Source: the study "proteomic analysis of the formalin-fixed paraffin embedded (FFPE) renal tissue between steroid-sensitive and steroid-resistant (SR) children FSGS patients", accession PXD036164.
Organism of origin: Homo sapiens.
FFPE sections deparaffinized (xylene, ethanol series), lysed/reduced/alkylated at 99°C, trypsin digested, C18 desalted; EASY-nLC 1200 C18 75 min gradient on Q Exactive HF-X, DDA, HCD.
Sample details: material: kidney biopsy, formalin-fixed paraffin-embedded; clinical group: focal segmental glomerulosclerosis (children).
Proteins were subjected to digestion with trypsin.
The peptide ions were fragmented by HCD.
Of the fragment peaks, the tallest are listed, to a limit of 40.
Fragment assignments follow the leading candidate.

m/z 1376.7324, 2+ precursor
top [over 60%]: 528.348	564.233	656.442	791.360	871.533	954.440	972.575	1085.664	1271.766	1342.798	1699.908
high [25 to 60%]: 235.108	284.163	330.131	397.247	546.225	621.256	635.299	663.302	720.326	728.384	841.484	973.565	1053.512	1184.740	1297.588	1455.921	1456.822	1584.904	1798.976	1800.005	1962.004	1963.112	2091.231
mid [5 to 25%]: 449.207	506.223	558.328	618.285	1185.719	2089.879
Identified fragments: [(235.108, "b(2)"), (284.163, "internal PSV"), (330.131, "internal VDD"), (397.247, "internal PSVL"), (449.207, "b(4)"), (528.348, "y(5)"), (546.225, "b(5)-H2O"), (564.233, "b(5)"), (656.442, "y(6)"), (663.302, "b(6)"), (791.360, "b(7)"), (841.484, "y(16)-H2O 2+"), (871.533, "y(8)"), (954.440, "b(8)"), (972.575, "y(9)"), (1053.512, "b(9)"), (1085.664, "y(10)"), (1184.740, "y(11)"), (1271.766, "y(12)"), (1297.588, "b(11)"), (1342.798, "y(13)"), (1584.904, "y(15)")]
Peptide call: YAVDDVQYVDEIASVLTSQKPSVLL [99%]
Calculated mass: 2751.4218 Da
Explained intensity: 64%
Bonds covered: 17 of 24
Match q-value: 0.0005
Peptide ends: one end was not made by the enzyme